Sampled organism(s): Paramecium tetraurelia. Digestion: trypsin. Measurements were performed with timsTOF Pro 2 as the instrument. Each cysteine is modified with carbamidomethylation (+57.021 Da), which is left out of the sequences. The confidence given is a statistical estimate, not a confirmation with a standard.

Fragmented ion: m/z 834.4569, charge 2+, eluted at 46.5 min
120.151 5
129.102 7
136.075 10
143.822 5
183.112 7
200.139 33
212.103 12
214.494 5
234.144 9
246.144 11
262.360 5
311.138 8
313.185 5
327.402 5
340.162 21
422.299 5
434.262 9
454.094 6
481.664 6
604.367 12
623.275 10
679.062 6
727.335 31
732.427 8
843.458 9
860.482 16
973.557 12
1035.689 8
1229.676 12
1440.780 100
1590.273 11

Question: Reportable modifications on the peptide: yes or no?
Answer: No, nothing to report.

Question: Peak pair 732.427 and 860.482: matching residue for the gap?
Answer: That is a gap of 128.055, so it matches glutamine (Q) (residue mass 128.059).

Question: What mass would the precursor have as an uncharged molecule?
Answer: It comes to 1666.899 Da, via (m/z − 1.00728) × 2.

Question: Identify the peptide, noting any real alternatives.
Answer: NIPNQQLQQGISLSK
Confidence: 0.99

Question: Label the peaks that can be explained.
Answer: 129.10: y1-H2O+ | 200.14: a2+ | 212.10: int. PN | 234.14: y2+ | 340.16: int. PNQ | 434.26: y4+ | 604.37: y6+ | 732.43: y7+ | 843.46: y8-NH3+ | 860.48: y8+ | 973.56: y9+ | 1229.68: y11+ | 1440.78: y13+

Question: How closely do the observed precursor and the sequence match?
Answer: The m/z should be 834.4574 in theory, so the error is -0.6 ppm.

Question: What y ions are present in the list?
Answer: y2, y4, y6, y7, y8, y9, y11 and y13.